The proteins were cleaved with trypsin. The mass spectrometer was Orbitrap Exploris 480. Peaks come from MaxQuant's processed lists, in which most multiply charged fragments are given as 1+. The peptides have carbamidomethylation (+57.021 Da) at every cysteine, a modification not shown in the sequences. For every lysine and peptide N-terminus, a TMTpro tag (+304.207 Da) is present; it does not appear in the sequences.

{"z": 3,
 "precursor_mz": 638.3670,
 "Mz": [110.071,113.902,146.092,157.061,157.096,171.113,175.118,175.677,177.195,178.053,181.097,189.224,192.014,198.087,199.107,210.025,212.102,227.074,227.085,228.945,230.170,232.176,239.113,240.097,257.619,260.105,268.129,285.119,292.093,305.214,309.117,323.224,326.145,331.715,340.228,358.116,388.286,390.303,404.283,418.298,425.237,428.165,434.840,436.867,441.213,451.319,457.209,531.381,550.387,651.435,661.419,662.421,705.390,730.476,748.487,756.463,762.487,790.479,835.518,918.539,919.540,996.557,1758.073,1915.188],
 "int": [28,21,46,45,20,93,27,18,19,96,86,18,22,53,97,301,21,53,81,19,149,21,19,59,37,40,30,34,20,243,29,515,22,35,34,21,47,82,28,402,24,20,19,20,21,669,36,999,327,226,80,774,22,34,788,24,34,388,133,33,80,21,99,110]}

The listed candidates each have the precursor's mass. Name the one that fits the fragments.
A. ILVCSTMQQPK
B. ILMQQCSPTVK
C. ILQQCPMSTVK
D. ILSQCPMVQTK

ILMQQCSPTVK, choice B. Count of matched b and y ions: 4 for A, 10 for B, 5 for C and 3 for D.

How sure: almost certain
Peak annotations: internal PT-CO = 171.113; internal PT-H2O = 181.097; internal PT = 199.107; internal MQ = 260.105; tag ion = 305.214; a1 = 390.303; b1 = 418.298; y1 = 451.319; b2 = 531.381; y2 = 550.387; y3 = 651.435; b3 = 662.421; y4-H2O = 730.476; y4 = 748.487; a4 = 762.487; b4 = 790.479; y5 = 835.518; b5 = 918.539